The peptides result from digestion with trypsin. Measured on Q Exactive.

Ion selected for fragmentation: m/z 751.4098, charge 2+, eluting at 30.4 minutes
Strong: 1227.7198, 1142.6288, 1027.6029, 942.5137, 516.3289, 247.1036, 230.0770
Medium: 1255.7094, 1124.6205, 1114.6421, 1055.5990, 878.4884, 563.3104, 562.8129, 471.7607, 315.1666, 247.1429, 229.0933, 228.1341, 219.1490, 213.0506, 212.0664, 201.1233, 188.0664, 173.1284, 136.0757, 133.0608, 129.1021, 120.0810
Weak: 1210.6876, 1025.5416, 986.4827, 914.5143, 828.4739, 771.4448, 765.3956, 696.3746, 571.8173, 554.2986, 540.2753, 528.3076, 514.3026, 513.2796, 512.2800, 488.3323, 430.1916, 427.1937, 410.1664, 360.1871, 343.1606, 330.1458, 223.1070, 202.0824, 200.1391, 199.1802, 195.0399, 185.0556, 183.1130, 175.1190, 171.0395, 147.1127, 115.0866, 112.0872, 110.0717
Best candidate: VFLRPGTGNISINN
How sure: confident
Molecular formula: C66H108N20O20 | Monoisotopic mass: 1500.8049 Da | Precursor mass error: +0.1 ppm | Matched intensity: 81% | Cleavages seen: 9 of 13 | Neutral mass: 1500.805 Da | Order not fixed by the main ion series: V1-F2, L3-R4, P5-T7
Ions assigned: 112.09 [imm(R-NH3)], 120.08 [imm(F)], 133.06 [y1], 173.13 [int(IS-CO)], 183.11 [int(IS-H2O)], 200.14 [int(NI-CO)], 201.12 [int(IS)], 219.15 [a2], 228.13 [int(NI)], 229.09 [y2-H2O], 230.08 [y2-NH3], 247.10 [y2], 247.14 [b2], 315.17 [int(NIS)], 343.16 [y3-NH3], 360.19 [y3], 427.19 [int(PGTGN)], 430.19 [y4-NH3], 471.76 [b9 2+], 488.33 [a4], 516.33 [b4], 528.31 [b10 2+], 540.28 [int(PGTGNI)], 562.81 [b11-H2O 2+], 563.31 [b11-NH3 2+], 571.82 [b11 2+], 771.44 [b7], 828.47 [b8], 914.51 [a9], 942.51 [b9], 986.48 [y10], 1027.60 [a10], 1055.60 [b10], 1114.64 [a11], 1124.62 [b11-H2O], 1142.63 [b11], 1227.72 [a12], 1255.71 [b12]